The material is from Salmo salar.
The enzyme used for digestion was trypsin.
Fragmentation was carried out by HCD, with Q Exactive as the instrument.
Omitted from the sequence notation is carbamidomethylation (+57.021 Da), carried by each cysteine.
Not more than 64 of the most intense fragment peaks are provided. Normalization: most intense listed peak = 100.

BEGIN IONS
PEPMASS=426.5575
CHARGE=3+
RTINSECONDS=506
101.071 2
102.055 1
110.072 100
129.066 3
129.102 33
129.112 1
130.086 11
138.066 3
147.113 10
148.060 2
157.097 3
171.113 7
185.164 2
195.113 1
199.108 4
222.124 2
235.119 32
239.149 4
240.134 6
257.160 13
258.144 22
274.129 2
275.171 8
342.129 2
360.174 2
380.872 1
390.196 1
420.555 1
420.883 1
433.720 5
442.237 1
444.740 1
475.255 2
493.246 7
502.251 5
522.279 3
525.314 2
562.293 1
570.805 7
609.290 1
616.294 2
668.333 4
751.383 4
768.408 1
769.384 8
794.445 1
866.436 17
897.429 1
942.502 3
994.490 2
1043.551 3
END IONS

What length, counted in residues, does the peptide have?
11 residues in total.

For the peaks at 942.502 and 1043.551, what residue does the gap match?
The step is 101.049; threonine (T) has residue mass 101.048 and matches it.

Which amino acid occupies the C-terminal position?
K, that is, lysine.

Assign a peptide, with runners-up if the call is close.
{"HPTGLRPEDQK": "very high"}

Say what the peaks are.
y1	147.113
y2	275.171
y3	390.196
y5	616.294
y8	942.502
y9	1043.551
y9++	522.279
y10++	570.805
y10+++	380.872
b2	235.119
b8++	444.740
b9++	502.251
y1-H2O	129.102
y1-NH3	130.086
y2-H2O	257.160
y2-NH3	258.144
y10-NH3++	562.293
b9-H2O++	493.246
prec-H2O+++	420.555
prec-NH3+++	420.883
int(GL)	171.113
int(PT)	199.108
int(PED)	342.129
int(PTGLR)	525.314
Q immonium	101.071
E immonium	102.055
H immonium	110.072
R immonium	129.112